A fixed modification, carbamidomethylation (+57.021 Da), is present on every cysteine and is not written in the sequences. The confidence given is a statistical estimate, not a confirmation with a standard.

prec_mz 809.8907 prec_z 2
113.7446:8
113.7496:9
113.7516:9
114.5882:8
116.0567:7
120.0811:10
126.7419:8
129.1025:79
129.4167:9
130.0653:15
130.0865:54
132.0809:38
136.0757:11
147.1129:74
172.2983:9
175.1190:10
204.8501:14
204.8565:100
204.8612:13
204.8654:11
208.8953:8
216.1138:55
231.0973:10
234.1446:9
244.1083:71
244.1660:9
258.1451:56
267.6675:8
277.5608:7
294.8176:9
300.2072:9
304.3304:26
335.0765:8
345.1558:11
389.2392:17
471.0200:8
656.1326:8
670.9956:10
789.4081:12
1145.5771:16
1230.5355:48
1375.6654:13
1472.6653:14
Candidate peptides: {"GWTEEQVREDIEK": 0.99}
Modified residues: none
Elemental formula: C69H107N19O26
Monoisotopic mass: 1617.7635 Da
Share of listed intensity explained: 57%
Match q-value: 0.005
Precursor neutral mass: 1617.767 Da
Matched peaks: y1-H2O 129.10; y1 147.11; b2 244.11; y2-H2O 258.15; a2 216.11; y1-NH3 130.09; b10 1230.54; y3 389.24; y9 1145.58; b12 1472.67; y11 1375.67; y6 789.41; b3 345.16; int TE 231.10

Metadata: Protease: trypsin. Spectra from Q Exactive.